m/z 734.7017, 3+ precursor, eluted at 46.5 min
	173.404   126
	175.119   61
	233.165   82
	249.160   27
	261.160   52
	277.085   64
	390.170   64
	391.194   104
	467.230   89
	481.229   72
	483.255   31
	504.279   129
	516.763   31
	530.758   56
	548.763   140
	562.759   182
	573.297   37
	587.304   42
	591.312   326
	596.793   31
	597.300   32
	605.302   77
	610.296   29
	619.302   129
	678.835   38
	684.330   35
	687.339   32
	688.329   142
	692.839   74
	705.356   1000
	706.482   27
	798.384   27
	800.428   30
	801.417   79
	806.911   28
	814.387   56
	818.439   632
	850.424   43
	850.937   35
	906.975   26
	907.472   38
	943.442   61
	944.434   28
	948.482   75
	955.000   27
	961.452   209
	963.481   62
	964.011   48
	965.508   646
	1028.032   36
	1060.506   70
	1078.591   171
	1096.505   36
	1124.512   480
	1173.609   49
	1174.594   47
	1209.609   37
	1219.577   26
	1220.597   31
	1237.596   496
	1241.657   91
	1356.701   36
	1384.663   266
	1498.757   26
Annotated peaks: 175.119 y1+ +R; 391.194 y3+ +TD; 504.279 y4+ +L; 591.312 y5+ +S; 705.356 y6+ +N; 818.439 y7+ +I; 965.508 y8+ +F; 483.255 y8++; 1078.591 y9+ +L; 1241.657 y10+ +Y; 806.911 y13++ +HSF; 850.424 y14++ +S; 906.975 y15++ +L; 1028.032 y17++ +EL; 277.085 b2+ +M(ox)E; 390.170 b3+ +L; 961.452 b8+; 481.229 b8++; 1124.512 b9+ +Y; 562.759 b9++; 1237.596 b10+ +L; 619.302 b10++; 1384.663 b11+ +F; 692.839 b11++; 573.297 y5-H2O+; 687.339 y6-H2O+; 688.329 y6-NH3+; 800.428 y7-H2O+; 801.417 y7-NH3+; 948.482 y8-NH3+; 955.000 y16-NH3++; 943.442 b8-H2O+; 1060.506 b9-CH4SO+; 1219.577 b10-H2O+; 610.296 b10-H2O++; 233.165 internal-LF-CO; 261.160 internal-LF; 907.472 y15++ isotope
Assignment: M(ox)ELLSHSFYLFINSLTDR
Confidence: near certain, 99%
Lower-ranked matches: n/a
Mods: oxidation on M1 | Calculated monoisotopic mass: 2201.0827 Da | Mass error: +0.3 ppm | Protein match: Ribosome hibernation promoting factor (hpf, A0A0D8FUW9)

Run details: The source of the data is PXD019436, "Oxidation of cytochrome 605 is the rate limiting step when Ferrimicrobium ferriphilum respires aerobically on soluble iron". Sampled organism(s): Ferrimicrobium acidiphilum DSM 19497. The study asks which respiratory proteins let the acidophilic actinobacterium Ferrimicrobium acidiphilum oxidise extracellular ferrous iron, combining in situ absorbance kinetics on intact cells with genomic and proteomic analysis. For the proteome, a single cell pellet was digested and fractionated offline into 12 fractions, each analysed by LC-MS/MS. Conditions of this sample: strain: DSM 19497; material: cells. Enzymatic digestion was performed using trypsin. Instrument and fragmentation method: Orbitrap Fusion, HCD.